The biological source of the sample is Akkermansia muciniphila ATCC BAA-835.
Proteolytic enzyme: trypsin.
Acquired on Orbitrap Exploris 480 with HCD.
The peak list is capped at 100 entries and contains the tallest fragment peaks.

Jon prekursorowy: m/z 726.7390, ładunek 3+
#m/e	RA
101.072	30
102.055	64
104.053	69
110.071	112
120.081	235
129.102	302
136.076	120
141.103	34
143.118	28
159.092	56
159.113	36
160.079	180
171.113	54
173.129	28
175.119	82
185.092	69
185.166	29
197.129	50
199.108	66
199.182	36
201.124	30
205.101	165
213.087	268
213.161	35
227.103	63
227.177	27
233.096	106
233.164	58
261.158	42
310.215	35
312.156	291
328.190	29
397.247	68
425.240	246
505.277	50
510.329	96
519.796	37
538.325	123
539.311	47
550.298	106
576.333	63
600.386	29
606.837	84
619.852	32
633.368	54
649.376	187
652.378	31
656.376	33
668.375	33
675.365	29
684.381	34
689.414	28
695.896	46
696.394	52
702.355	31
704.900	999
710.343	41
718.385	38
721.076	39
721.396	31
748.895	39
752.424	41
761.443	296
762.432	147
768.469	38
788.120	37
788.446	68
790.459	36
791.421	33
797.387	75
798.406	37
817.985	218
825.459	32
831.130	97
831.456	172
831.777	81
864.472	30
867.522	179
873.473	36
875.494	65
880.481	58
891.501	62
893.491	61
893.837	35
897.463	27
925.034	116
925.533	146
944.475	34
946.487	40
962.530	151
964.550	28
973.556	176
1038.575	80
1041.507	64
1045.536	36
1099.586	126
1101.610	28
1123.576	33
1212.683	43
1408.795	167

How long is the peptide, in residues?
20 residues.

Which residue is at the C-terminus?
R, arginine.

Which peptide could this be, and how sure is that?
MTPDVLLPVIHSIEKGTATR - 0.99

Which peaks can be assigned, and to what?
[(704.900, "y13++"), (761.443, "y14++"), (312.156, "int PDV"), (213.087, "int PD"), (425.240, "int PDVL"), (817.985, "y15++"), (649.376, "y18+++"), (867.522, "y16++"), (973.556, "y18++"), (1408.795, "y13+"), (205.101, "a2+"), (962.530, "y9+"), (925.533, "y17++ isotope"), (1099.586, "y10+"), (538.325, "int PDVLL"), (925.034, "y17++"), (110.071, "immonium H"), (233.096, "b2+"), (550.298, "y10++"), (606.837, "y11++"), (175.119, "y1+"), (104.053, "immonium M"), (185.092, "int PD-CO"), (199.108, "int TP"), (875.494, "y8+"), (102.055, "immonium E"), (633.368, "y6+"), (171.113, "int TP-CO"), (696.394, "y13-NH3++"), (505.277, "y5+"), (197.129, "int PV"), (695.896, "y13-H2O++"), (1212.683, "y11+"), (199.182, "int LL-CO"), (310.215, "int LPV"), (213.161, "int VL"), (656.376, "y12++"), (201.124, "int SI"), (185.166, "int VL-CO"), (328.190, "int DVL"), (964.550, "y18-H2O++"), (173.129, "int SI-CO"), (227.177, "int LL")]